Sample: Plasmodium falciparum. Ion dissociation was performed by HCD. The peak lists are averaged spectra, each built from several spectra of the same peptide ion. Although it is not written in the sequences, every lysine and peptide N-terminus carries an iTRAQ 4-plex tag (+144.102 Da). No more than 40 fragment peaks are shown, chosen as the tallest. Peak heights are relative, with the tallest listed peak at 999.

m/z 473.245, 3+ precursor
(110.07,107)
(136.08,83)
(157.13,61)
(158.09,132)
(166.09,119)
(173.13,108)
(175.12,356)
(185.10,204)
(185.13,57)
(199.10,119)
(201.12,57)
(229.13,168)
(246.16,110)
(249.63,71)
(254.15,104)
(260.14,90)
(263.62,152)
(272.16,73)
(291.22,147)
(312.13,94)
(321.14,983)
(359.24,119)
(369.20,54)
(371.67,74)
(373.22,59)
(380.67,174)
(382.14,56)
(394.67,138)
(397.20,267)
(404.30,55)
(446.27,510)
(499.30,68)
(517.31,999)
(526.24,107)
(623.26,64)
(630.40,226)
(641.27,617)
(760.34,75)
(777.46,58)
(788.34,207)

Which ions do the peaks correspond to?
175.12 y1
246.16 y2
359.24 y3
446.27 y4
517.31 y5
630.40 y6
777.46 y7
260.14 b1
397.20 b2
199.10 b2(2+)
526.24 b3
263.62 b3(2+)
641.27 b4
321.14 b4(2+)
788.34 b5
394.67 b5(2+)
158.09 y1-NH3
229.13 y2-NH3
499.30 y5-H2O
623.26 b4-H2O
312.13 b4-H2O(2+)
369.20 a2
760.34 a5
157.13 int LA-CO
173.13 int SL-CO
185.13 int LA
201.12 int SL
254.15 int LAS-H2O
272.16 int LAS
382.14 int HED
110.07 immonium H

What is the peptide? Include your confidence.
DHEDFLASLAR (prob. 99%)

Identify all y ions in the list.
y1, y2, y3, y4, y5, y6 and y7.

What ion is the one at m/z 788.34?
The identity of the m/z 788.34 peak is b5: the first 5 residues (DHEDF), charge 1+.

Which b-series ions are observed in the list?
b1, b2, b3, b4 and b5.